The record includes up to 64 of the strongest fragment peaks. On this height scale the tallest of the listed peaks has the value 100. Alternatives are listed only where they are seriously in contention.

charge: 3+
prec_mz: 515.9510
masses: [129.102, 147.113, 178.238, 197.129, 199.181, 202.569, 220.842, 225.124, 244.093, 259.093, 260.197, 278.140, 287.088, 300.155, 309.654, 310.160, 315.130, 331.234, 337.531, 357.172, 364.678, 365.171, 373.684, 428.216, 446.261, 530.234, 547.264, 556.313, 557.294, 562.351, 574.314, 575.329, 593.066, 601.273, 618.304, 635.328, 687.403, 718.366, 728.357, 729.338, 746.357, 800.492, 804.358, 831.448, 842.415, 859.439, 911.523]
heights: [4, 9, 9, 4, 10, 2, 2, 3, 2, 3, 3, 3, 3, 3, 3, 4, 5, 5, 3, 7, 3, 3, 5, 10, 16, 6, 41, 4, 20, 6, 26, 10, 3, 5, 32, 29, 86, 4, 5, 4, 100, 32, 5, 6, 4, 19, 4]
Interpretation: QRFDAQLLQDALK
Match confidence: tentative
Alternatives: QRFDAQILQDALK (tentative)
Mass alone cannot separate the I and L versions.
Observed mass: 1544.831 Da
Peak labels (top candidate):
129.102 → y1-18
147.113 → y1
244.093 → internal QD
260.197 → y2
300.155 → internal DAL
309.654 → b5^2+
315.130 → internal DAQ
331.234 → y3
364.678 → b6-18^2+
365.171 → b6-17^2+
373.684 → b6^2+
428.216 → internal DAQL
446.261 → y4
530.234 → b4-17
547.264 → b4
556.313 → y5-18
557.294 → y5-17
574.314 → y5
601.273 → b5-17
618.304 → b5
687.403 → y6
718.366 → a6
728.357 → b6-18
729.338 → b6-17
746.357 → b6
800.492 → y7
831.448 → a7
842.415 → b7-17
859.439 → b7
911.523 → y8-17

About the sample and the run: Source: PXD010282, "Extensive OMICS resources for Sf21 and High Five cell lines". The study covers Spodoptera frugiperda and Trichoplusia ni. Experimental condition: strain: High Five; material: cells; extract: tryptic peptides, high pH reversed-phase prefractionated; method: MaxQuant Andromeda peak list, HCD FTMS. enzyme=trypsin. Fragments with a clear isotope pattern were recalculated as singly charged ions.